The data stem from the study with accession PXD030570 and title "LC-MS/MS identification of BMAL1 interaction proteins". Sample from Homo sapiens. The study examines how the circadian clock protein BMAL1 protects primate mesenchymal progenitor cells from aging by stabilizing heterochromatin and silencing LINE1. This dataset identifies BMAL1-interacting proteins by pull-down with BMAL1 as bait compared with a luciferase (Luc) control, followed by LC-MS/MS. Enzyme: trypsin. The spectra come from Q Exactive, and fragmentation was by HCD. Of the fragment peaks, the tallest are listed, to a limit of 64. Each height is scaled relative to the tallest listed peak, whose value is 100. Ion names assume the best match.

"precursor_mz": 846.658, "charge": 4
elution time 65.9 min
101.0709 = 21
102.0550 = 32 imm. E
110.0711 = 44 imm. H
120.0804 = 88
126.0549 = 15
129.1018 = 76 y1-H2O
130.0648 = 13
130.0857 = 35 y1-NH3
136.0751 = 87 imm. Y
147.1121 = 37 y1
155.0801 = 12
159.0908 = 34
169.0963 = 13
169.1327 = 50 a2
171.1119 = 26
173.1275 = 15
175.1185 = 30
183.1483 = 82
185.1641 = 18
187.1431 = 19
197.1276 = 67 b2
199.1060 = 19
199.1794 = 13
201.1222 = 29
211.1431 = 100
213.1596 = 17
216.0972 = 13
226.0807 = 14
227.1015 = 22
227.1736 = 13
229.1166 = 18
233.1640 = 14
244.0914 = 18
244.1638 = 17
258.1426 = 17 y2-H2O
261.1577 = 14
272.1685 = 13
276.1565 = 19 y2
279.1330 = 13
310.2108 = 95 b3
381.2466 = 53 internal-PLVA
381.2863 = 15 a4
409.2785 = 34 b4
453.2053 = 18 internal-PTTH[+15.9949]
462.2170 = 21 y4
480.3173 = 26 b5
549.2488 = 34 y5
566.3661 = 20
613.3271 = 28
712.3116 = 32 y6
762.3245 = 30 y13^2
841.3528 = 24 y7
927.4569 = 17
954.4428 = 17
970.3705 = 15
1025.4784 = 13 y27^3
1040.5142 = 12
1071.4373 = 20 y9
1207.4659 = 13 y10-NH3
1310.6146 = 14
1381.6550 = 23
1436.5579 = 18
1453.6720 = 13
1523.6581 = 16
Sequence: VPLVAPEDLRDDIIENAPTTH[+15.9949]TEEYSGEEK (long shot, 30%); else VPLVAPEDLRDDIIENAP[+15.9949]TTHTEEYSGEEK (long shot, 5%)
The peaks do not settle the modification site.
Observed mass: 3382.603 Da